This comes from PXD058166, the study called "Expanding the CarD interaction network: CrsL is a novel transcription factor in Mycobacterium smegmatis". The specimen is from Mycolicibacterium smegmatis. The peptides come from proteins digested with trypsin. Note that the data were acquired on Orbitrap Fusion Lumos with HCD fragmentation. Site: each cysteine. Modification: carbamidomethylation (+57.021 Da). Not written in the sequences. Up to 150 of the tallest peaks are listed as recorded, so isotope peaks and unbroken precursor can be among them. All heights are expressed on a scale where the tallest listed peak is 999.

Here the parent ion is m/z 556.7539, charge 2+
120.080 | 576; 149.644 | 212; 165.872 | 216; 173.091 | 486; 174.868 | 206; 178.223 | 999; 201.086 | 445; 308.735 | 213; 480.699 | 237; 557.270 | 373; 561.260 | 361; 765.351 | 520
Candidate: AEFGFAEDAR
Probability correct: 0.90
Could also be: nothing close
Modified residues: none
Monoisotopic mass: 1111.4934 Da
Error: -0.2 ppm
Share of listed intensity explained: 49%
Cleavages seen: 3 of 9
Source protein: UDP-N-acetylglucosamine--N-acetylmuramyl-(pentapeptide) pyrophosphoryl-undecaprenol N-acetylglucosamine transferase (murG, A0R016)
Fragment ions: 561.26: y5, 765.35: y7, 201.09: b2, 173.09: a2, 120.08: Imm-F